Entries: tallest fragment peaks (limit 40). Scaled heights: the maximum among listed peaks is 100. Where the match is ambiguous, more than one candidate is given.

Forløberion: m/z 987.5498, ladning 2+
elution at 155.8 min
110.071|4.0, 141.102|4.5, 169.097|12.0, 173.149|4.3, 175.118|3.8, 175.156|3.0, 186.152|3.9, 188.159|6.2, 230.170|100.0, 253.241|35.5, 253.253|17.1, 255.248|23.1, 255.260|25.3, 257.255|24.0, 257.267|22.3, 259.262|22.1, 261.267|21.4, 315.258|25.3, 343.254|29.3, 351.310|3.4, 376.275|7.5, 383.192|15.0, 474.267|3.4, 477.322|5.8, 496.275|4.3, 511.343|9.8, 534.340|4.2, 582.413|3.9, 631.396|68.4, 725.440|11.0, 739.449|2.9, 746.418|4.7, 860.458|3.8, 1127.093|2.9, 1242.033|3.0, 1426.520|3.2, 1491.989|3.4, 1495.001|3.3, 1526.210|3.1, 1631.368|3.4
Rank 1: (tmt)-LPAVDLFENDPGTK(tmt)
ID confidence: near certain
PTMs: a TMT 6/10/11-plex tag on the N-terminus and a TMT 6/10/11-plex tag on K14
Calculated monoisotopic mass: 1973.0875 Da
Error: -1.3 ppm
Cleavages seen: 9 of 13
From protein: Peroxiredoxin-5 (MGAL_10B088510, A0A8B6GKK6)
Protein positions: 40-53
Protein's organism: Mytilus galloprovincialis
Ion assignments:
ion	m/z
whole tag	230.170
a(1)	315.258
b(1)	343.254
y(1)	376.275
int. PAVD	383.192
y(2)	477.322
int. PAVDL	496.275
b(3)	511.343
y(3)	534.340
y(4)	631.396
b(5)	725.440
y(5)	746.418
y(6)	860.458

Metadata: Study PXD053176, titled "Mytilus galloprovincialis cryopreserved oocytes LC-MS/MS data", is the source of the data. The origin of the sample is Mytilus galloprovincialis. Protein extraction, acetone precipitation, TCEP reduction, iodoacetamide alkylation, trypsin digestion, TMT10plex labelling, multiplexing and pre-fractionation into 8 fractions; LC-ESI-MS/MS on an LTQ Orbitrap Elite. The sample: material: oocytes; multiplexed conditions: seawater control, DMSO 1.5 M, ethylene glycol 1.5 M, each cryoprotectant with flash freezing or monitored slow freezing; fraction: 5. The protein sample was treated with trypsin for digestion. For these measurements the instrument was LTQ Orbitrap Elite.